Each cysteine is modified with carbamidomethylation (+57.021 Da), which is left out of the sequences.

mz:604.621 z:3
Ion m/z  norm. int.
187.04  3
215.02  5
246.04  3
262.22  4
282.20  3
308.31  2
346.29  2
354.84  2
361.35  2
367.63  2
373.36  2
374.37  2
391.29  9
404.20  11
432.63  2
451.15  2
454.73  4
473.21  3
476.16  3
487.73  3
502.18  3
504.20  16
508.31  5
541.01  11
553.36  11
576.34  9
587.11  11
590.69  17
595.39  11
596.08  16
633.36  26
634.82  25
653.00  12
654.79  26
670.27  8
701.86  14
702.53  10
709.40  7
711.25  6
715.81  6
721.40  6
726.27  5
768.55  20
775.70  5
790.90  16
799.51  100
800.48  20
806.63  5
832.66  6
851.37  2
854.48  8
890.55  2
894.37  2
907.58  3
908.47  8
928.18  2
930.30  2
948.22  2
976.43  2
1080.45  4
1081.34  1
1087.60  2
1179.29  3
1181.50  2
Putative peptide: unidentified
Measured neutral mass: 1810.841 Da

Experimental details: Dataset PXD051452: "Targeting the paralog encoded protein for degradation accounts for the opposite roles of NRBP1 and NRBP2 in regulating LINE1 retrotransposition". The sample under study is from Homo sapiens. The study asks how the paralogous pseudokinases NRBP1 and NRBP2 regulate LINE1 retrotransposition. Endogenous NRBP1/2 was immunoprecipitated from MCF-7 cells with an antibody recognising both proteins and compared with a normal rabbit IgG control, in three replicates, to define the interactome. Sample conditions: strain: MCF-7; material: cells; extract: immunoprecipitate, in-gel trypsin digest. Peptides were generated by digestion with trypsin. Fragment m/z values are accurate only to about 0.5.